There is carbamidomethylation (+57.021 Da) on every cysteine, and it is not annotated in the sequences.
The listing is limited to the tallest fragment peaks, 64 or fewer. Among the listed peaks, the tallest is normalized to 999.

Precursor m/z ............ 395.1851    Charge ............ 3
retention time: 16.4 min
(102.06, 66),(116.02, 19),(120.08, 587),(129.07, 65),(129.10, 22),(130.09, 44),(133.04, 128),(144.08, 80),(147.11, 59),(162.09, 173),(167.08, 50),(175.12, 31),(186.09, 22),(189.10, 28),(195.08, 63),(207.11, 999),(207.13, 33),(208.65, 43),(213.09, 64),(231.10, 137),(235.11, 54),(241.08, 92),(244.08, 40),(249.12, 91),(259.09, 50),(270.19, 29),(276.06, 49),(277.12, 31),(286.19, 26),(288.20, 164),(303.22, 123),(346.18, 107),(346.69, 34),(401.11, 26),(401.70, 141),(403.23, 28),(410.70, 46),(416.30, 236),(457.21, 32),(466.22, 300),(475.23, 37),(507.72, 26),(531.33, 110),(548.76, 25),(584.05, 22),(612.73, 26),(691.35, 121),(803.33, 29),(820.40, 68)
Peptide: SFEECDIRK
Est. probability: 99%
Other candidates: none
Mods: only the fixed ones; Molecular formula: C49H78N14O18S; Explained intensity: 78%; Backbone bonds with an ion: 8 of 8; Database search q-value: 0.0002; Source protein: Alpha-2-HS-glycoprotein 1 (ahsg1, A0A1S3KKE9); Residues: 99-107; Neutral mass: 1182.533 Da
Marked peaks:
* 102.06 = Imm-E
* 120.08 = Imm-F
* 129.10 = y1-H2O
* 130.09 = y1-NH3
* 133.04 = Imm-C(cam)
* 147.11 = y1
* 207.11 = a2
* 208.65 = y3(2+)
* 231.10 = internal-EE-CO
* 235.11 = b2
* 241.08 = internal-EE-H2O
* 249.12 = internal-FE-CO
* 259.09 = internal-EE
* 270.19 = internal-IR
* 276.06 = internal-CD
* 277.12 = internal-FE
* 286.19 = y2-NH3
* 303.22 = y2
* 346.18 = y5(2+)
* 401.70 = y6-H2O(2+)
* 410.70 = y6(2+)
* 416.30 = y3
* 466.22 = y7-H2O(2+)
* 475.23 = y7(2+)
* 531.33 = y4
* 548.76 = y8(2+)
* 691.35 = y5
* 820.40 = y6

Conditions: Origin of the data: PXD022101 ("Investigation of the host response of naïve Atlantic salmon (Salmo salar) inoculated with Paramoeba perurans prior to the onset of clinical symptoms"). The sample was obtained from Salmo salar. Sample conditions: material: blood serum. Digested with trypsin. Which instrument and fragmentation? Q Exactive and HCD.